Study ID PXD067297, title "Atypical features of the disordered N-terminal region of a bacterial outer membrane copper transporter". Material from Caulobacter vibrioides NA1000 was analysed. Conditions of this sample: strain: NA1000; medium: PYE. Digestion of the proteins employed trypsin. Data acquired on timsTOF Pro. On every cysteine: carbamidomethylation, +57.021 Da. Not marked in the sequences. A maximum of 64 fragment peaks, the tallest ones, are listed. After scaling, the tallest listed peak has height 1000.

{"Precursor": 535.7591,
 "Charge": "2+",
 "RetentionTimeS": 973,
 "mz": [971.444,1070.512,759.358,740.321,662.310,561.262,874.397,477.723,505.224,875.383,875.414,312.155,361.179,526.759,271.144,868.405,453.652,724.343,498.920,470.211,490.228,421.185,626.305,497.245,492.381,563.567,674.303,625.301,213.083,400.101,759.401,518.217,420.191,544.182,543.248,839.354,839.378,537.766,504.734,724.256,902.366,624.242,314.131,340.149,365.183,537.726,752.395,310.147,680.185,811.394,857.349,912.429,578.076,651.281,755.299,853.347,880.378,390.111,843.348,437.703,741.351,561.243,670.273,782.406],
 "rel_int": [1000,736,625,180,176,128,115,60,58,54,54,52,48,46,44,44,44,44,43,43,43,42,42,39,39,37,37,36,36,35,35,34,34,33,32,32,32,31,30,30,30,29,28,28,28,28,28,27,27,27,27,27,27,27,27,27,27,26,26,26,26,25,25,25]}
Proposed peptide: VPDPTAEADR
Posterior probability: 99%
Lower-ranked matches: none found
Formula: C44H71N13O18
Theoretical neutral mass: 1069.5040 Da
Intensity explained: 62%
Bond coverage: 7 of 9
From protein: Uncharacterized protein (CCNA_01135, A0A0H3C776)
Measured neutral mass: 1069.504 Da
Termini: one end was not made by the enzyme
Stretches of unproven order: A8-R10
Peak annotations: 361.179 y(3), 490.228 y(4), 561.262 y(5), 662.310 y(6), 759.358 y(7), 874.397 y(8), 437.703 y(8)++, 971.444 y(9), 312.155 b(3), 543.248 y(5)-H2O, 741.351 y(7)-H2O, 857.349 y(8)-NH3, 526.759 prec-H2O++, 1070.512 prec